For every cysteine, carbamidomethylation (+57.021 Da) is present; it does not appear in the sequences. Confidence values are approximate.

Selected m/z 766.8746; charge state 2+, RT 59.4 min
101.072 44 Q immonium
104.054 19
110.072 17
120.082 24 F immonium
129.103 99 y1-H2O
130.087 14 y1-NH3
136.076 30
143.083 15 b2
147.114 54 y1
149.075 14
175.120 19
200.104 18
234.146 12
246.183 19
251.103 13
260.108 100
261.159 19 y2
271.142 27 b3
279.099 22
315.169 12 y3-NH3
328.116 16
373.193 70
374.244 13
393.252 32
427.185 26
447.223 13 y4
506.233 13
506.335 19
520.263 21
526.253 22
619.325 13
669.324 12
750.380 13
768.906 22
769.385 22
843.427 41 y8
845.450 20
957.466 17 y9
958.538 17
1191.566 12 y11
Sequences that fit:
1. AAQASFNPEGIDANK (prob. 0.99)
Modified residues: none | Chemical formula: C65H101N19O24 | Calculated mass: 1531.7267 Da | Mass error: +5.2 ppm | Explained intensity: 38% | From protein: asparagine synthase (glutamine-hydrolyzing) (ASN1, A0A1D8PIB2) | Residues: 254-268 | Residues the ladder does not order: S5-F6, P8-I11, D12-A13

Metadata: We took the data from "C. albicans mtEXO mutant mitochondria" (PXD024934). Species: Candida albicans. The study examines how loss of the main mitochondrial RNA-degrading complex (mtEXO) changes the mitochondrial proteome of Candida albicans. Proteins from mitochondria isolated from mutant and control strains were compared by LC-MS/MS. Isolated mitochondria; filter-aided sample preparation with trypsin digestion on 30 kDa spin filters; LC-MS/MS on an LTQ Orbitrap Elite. Recorded for this sample: material: isolated mitochondria; extract: FASP trypsin digest. Digestion was done with trypsin. Setup: LTQ Orbitrap Elite, HCD.